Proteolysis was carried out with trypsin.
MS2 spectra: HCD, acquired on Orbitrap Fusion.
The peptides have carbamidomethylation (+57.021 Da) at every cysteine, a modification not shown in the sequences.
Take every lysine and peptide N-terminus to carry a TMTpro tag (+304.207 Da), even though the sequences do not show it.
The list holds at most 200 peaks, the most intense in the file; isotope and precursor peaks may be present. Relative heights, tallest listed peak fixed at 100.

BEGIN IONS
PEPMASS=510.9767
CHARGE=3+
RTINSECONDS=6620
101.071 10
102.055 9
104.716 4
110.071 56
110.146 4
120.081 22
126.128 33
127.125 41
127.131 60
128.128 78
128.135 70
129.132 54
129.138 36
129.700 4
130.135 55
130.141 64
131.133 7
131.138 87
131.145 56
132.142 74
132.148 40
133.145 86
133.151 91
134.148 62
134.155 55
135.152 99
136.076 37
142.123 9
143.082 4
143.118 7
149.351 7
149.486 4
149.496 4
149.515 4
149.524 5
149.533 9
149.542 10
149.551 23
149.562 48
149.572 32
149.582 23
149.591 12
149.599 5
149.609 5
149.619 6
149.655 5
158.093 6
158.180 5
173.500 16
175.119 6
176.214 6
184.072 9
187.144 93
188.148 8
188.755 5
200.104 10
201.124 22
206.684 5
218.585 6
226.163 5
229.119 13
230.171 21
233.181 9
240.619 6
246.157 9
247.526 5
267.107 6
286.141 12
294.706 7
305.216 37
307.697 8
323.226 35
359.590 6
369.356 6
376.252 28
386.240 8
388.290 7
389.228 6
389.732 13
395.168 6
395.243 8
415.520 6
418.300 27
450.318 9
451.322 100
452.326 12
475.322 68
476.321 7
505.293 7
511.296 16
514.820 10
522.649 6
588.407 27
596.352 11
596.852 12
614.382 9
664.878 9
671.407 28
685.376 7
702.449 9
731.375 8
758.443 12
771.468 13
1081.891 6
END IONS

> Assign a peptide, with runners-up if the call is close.
1. AVINSAGYK: 0.99

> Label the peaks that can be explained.
451.322 y1, 226.163 y1++, 614.382 y2, 307.697 y2++, 671.407 y3, 376.252 b1, 475.322 b2, 588.407 b3, 702.449 b4, 771.468 b5-H2O, 136.076 immonium Y, 305.216 tag ion, 126.128 tag reporter, 127.125 tag reporter, 127.131 tag reporter, 128.128 tag reporter, 128.135 tag reporter, 129.132 tag reporter, 129.138 tag reporter, 130.135 tag reporter, 130.141 tag reporter, 131.133 tag reporter, 131.138 tag reporter, 131.145 tag reporter, 132.142 tag reporter, 132.148 tag reporter, 133.145 tag reporter, 133.151 tag reporter, 134.148 tag reporter, 134.155 tag reporter, 135.152 tag reporter, 452.326 y1 isotope, 476.321 b2 isotope